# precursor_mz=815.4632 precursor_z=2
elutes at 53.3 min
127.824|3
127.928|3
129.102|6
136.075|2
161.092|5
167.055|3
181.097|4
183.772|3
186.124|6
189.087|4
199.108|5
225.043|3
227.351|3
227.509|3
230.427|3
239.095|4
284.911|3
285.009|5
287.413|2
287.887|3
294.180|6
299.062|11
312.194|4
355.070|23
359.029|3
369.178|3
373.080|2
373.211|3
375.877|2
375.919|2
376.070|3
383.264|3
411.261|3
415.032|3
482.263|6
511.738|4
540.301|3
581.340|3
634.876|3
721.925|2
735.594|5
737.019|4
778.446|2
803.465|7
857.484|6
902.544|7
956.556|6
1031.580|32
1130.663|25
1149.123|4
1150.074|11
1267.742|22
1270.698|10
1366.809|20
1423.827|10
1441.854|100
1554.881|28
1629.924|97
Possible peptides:
* STPTLVEVSRSLGKVG: 90%
Calculated monoisotopic mass: 1628.9097 Da
Mass error: +1.3 ppm
Backbone bonds with an ion: 7 of 15
Protein: Albumin (ALB, P02769)
Residues: 442-457
Taxon: Bos taurus
Order taken from the database: S1-T2, P3-L5, S9-L12, G13-V15
Assigned peaks:
mz,ion
803.465,y8
902.544,y9
1031.580,y10
1130.663,y11
1441.854,y14
189.087,b2
1270.698,b12
1554.881,b15
1423.827,y14-H2O
369.178,b4-H2O
482.263,b5-H2O
581.340,b6-H2O
161.092,a2
1629.924,precursor
181.097,internal TP-H2O
186.124,internal GK
199.108,internal TP
294.180,internal PTL-H2O
312.194,internal PTL
411.261,internal PTLV
540.301,internal PTLVE

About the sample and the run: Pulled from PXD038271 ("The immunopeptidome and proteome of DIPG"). The material is from Homo sapiens. Experimental condition: strain: SU-DIPG38; material: cultured cells; health: diffuse intrinsic pontine glioma; medium: tumor stem medium; extract: HLA-A2 peptide pull-down (BB7.2); method: Q Exactive Plus, nanoLC-MS/MS DDA. Peptides analyzed as is, no protease digest.